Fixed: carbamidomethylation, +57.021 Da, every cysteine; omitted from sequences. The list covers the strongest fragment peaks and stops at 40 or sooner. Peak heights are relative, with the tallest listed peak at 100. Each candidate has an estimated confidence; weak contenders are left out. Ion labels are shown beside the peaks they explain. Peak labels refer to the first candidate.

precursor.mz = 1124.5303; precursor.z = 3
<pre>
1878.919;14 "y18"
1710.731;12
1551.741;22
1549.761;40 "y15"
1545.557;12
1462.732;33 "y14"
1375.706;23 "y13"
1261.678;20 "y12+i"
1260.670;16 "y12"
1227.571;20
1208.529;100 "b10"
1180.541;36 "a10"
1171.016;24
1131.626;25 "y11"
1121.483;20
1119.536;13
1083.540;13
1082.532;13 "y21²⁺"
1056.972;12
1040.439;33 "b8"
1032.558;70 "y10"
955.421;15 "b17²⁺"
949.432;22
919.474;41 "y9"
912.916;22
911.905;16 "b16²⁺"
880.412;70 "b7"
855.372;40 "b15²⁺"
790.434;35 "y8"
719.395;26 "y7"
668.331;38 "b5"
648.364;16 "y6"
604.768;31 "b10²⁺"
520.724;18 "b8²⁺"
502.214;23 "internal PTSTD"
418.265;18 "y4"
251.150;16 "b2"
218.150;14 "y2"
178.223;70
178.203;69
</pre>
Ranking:
1. IHRTCPDCPAPTSTDLSSDEVLEAATESLAK 0.99
PTMs: only the fixed ones
Calculated monoisotopic mass: 3370.5657 Da
Precursor error: +1.0 ppm
Bond coverage: 19 of 30
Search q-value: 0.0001

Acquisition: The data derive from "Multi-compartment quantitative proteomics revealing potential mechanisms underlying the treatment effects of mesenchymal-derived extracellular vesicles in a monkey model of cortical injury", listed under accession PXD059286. The biological source of the sample is Macaca mulatta. Aged female rhesus monkeys received a cortical injury to the hand area of primary motor cortex and were given intravenous vehicle (PBS) or mesenchymal stromal cell-derived extracellular vesicles; brain tissue, CSF and plasma proteomes were profiled over time. These runs are depleted plasma collected 14 days after injury, before the second infusion, from six monkeys. Recorded for this sample: material: depleted plasma; health: cortical injury of primary motor cortex; time: 14 days after injury (before second infusion). The peptides result from digestion with trypsin. The peptide ions were fragmented by HCD; the mass spectrometer was Orbitrap Fusion Lumos.